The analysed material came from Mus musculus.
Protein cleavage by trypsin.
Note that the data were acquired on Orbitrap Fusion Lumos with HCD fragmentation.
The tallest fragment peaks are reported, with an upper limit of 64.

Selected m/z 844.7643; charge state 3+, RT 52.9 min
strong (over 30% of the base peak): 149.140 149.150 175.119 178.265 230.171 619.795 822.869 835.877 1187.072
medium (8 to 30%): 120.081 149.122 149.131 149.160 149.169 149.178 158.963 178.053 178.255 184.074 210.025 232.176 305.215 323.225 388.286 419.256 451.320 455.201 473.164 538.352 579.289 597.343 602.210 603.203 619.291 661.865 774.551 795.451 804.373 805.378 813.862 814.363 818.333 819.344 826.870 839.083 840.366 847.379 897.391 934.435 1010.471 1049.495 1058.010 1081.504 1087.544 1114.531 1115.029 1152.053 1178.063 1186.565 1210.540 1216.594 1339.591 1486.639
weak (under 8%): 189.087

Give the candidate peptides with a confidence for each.
* [+304.2071]-NC[+57.0215]TC[+57.0215]GLAEELEREQSK[+304.2071]	99%

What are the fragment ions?
305.22: tag ion | 419.26: b1 | 538.35: y2 | 897.39: b5 | 451.32: y1 | 597.34: y7²⁺ | 1210.54: b8 | 579.29: b2 | 840.37: b4 | 839.08: prec-NH3³⁺ | 795.45: y4 | 1081.50: b7 | 1010.47: b6 | 1339.59: b9 | 661.87: y8²⁺

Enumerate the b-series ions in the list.
b1, b2, b4, b5, b6, b7, b8 and b9.

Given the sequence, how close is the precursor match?
m/z (calc) = 844.7608; error = +4.2 ppm.